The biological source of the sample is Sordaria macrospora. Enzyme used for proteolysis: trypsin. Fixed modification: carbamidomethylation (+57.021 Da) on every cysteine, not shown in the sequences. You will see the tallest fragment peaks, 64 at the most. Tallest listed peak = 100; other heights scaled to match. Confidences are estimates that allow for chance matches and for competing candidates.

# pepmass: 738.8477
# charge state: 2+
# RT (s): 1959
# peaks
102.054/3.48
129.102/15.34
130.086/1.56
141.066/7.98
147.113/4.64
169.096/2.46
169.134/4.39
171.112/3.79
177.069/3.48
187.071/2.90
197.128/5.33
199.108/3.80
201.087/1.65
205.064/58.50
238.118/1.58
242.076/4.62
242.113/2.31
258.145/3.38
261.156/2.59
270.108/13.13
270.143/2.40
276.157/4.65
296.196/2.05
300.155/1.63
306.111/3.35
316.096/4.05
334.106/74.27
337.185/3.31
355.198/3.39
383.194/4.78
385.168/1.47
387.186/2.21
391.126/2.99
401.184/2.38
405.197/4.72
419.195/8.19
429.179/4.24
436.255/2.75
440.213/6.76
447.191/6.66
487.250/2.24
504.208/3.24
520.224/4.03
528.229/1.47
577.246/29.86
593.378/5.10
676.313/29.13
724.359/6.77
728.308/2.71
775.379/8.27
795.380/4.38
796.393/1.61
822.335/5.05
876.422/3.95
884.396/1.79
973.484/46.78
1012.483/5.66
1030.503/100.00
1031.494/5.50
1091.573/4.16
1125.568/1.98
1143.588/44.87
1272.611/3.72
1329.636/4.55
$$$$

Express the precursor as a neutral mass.
With 1.00728 as the proton mass, (m/z − 1.00728) × 2 = 1475.681 Da.

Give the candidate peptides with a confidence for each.
M(ox)GEIGPTVVGDEEK, probability 99%

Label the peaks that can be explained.
y10 (1030.503), b3 (334.106), b2 (205.064), y9 (973.484), y11 (1143.588), y5 (577.246), y6 (676.313), y1-H2O (129.102), b3-CH4SO (270.108), y7 (775.379), a4 (419.195), b2-CH4SO (141.066), b5-CH4SO (440.213), b4 (447.191), y10-H2O (1012.483), b4-CH4SO (383.194), y3 (405.197), y2 (276.157), y1 (147.113), y13 (1329.636), b4-H2O (429.179), b3-H2O (316.096), y4 (520.224), y8 (876.422), int(PT) (199.108), int(IG) (171.112), imm E (102.054), a2 (177.069), int(GPTV) (355.198), y2-H2O (258.145), a3 (306.111), b5 (504.208), int(GE) (187.071), y9²⁺ (487.250), y3-H2O (387.186), y11-H2O (1125.568), int(GEI) (300.155), y1-NH3 (130.086)

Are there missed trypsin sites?
None present.

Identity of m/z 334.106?
Ion: b3. m/z: 334.106. Corresponds to the first 3 residues (MGE), charge 1+.

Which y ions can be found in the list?
y1, y2, y3, y4, y5, y6, y7, y8, y9, y10, y11 and y13.

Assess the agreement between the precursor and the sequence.
The mass error is -0.4 ppm, as the calculated m/z is 738.8480.